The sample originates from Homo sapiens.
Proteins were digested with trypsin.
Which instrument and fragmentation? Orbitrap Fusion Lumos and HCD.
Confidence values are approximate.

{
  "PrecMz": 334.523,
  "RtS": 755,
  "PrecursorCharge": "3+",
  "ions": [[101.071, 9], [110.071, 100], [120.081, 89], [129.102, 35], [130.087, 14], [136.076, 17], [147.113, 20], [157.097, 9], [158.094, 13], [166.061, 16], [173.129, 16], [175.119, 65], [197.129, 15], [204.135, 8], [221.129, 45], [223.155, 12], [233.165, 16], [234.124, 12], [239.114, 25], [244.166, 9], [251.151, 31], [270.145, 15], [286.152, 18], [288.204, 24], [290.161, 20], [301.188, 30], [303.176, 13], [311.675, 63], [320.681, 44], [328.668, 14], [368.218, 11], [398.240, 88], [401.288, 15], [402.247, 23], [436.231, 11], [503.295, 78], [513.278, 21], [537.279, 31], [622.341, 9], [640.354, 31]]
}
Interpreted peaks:
mz,ion
175.119,y1
303.176,y2
402.247,y3
503.295,y4
640.354,y5
320.681,y5^2+
158.094,y1-NH3
286.152,y2-NH3
622.341,y5-H2O
311.675,y5-H2O^2+
368.218,y6-H2O^2+
221.129,a2
223.155,LH-CO internal
239.114,HT internal
251.151,LH internal
101.071,Q immonium
110.071,H immonium
120.081,F immonium
Possible peptides: {"TFLHTVQR": "99%"}
Explained intensity: 60%
Cleavages seen: 5 of 7
Protein: Inner centromere protein (INCENP, Q9NQS7)
Residues: 494-501
Organism: Homo sapiens
Measured neutral mass: 1000.547 Da